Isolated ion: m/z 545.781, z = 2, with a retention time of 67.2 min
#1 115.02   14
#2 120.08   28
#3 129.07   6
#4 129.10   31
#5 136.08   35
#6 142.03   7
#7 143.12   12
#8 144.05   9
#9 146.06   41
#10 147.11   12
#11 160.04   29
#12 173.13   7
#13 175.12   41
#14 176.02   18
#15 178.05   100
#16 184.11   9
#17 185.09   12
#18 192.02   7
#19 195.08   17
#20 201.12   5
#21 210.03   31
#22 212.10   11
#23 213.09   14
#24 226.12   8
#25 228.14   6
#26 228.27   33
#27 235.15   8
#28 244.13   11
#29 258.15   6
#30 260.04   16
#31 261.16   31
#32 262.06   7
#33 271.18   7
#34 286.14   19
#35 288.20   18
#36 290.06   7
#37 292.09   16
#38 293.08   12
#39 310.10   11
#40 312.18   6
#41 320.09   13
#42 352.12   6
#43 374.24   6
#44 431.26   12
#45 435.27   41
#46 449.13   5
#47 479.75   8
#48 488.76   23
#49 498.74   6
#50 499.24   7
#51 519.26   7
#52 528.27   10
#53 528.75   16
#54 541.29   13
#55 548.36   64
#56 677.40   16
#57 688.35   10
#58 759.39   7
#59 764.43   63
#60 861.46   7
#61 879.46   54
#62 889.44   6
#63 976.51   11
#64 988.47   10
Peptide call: NPDSELFIR
Assignment confidence: confident
Mods: none
Share of listed intensity explained: 38%
Stretches of unproven order: none
Ions assigned:
m/z 175.12: y1
m/z 288.20: y2
m/z 435.27: y3
m/z 548.36: y4
m/z 677.40: y5
m/z 764.43: y6
m/z 879.46: y7
m/z 976.51: y8
m/z 488.76: y8 2+
m/z 212.10: b2
m/z 271.18: y2-NH3
m/z 861.46: y7-H2O
m/z 479.75: y8-H2O 2+
m/z 195.08: b2-NH3
m/z 310.10: b3-NH3
m/z 184.11: a2
m/z 120.08: immonium F

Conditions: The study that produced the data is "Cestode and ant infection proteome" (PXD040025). Organism of origin: Temnothorax nylanderi. The peptides result from digestion with trypsin. Spectra were recorded on Q Exactive HF using HCD fragmentation.